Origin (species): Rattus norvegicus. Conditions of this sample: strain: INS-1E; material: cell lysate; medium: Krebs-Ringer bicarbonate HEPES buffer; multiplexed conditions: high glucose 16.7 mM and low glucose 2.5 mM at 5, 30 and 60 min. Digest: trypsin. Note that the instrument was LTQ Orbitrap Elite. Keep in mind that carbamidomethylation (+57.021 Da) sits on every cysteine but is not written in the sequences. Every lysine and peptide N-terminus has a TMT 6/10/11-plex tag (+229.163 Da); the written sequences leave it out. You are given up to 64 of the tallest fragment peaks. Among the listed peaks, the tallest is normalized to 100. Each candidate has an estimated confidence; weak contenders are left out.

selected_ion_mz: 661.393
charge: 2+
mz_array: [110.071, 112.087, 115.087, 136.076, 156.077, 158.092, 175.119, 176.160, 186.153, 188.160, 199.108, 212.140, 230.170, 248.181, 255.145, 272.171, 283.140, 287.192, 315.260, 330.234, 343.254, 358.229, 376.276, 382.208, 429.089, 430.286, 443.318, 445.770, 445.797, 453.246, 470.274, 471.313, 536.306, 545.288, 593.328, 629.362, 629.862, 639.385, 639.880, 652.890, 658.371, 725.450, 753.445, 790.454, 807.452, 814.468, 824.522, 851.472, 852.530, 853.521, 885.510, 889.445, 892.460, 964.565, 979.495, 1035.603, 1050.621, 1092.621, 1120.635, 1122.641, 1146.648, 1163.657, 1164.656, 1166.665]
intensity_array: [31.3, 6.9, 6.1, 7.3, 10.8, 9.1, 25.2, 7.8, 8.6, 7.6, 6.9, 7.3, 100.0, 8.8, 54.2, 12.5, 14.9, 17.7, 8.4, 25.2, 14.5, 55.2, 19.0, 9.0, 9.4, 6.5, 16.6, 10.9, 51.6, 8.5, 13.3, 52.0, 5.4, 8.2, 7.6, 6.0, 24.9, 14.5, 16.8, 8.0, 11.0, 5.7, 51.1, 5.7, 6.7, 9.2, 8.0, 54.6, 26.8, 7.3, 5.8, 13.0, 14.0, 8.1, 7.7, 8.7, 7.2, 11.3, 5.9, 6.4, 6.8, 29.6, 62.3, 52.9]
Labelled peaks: imm(R-NH3) = 112.087 | y(1)-NH3+ = 158.092 | y(1)+ = 175.119 | cleaved tag = 230.170 | y(2)-NH3+ = 255.145 | y(2)+ = 272.171 | internal PAN = 283.140 | b(1)+ = 287.192 | a(2)+ = 330.234 | b(2)+ = 358.229 | internal PANV = 382.208 | a(3)+ = 443.318 | y(4)-NH3+ = 453.246 | y(4)+ = 470.274 | b(3)+ = 471.313 | a(6)+ = 725.450 | b(6)+ = 753.445 | y(8)+ = 851.472 | y(9)+ = 964.565 | y(10)+ = 1035.603 | b(9)+ = 1050.621
First choice: GALPANVPTPR
P(correct): 99%
Calculated mass: 1320.7717 Da
Matched intensity: 48%
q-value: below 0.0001
Neutral mass: 1320.771 Da